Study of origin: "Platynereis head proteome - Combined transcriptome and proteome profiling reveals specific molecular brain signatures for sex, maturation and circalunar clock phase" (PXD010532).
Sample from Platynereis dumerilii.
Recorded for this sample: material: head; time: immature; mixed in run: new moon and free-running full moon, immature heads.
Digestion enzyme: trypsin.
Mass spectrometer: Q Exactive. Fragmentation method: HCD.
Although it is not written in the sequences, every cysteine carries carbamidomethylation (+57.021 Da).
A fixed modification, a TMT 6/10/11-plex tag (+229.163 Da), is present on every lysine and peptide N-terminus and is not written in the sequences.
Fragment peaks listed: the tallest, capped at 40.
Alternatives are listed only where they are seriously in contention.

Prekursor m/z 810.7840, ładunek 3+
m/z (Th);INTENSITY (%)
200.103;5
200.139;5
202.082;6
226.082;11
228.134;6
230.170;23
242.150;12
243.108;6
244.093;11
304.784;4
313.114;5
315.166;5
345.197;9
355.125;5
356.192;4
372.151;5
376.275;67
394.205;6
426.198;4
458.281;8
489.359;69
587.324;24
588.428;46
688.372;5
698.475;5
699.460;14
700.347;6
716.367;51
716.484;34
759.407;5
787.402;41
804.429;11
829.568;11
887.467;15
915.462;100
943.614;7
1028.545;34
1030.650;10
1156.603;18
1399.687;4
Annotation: AQ internal at 200.103, NL-CO internal at 200.139, SN internal at 202.082, NE-H2O internal at 226.082, NL internal at 228.134, tag ion at 230.170, QI internal at 242.150, QN internal at 243.108, NE internal at 244.093, SNL internal at 315.166, b1 at 345.197, IQN internal at 356.192, QNE internal at 372.151, y1 at 376.275, b2 at 458.281, y2 at 489.359, b3 at 587.324, y3 at 588.428, a4 at 688.372, y4-H2O at 698.475, y4-NH3 at 699.460, b4 at 716.367, y4 at 716.484, a5 at 759.407, b5 at 787.402, y5 at 829.568, a6 at 887.467, b6 at 915.462, y6 at 943.614, b7 at 1028.545, y7 at 1030.650, b8 at 1156.603, b10 at 1399.687
Suggested sequence: DLEEAQIQNESNLQVIK picked at isotope +1
Estimated probability: 0.99
Modifications: only the fixed ones; Explained intensity: 94%; Protein match: Myosin (A0A023PPQ5); Location: 1176-1192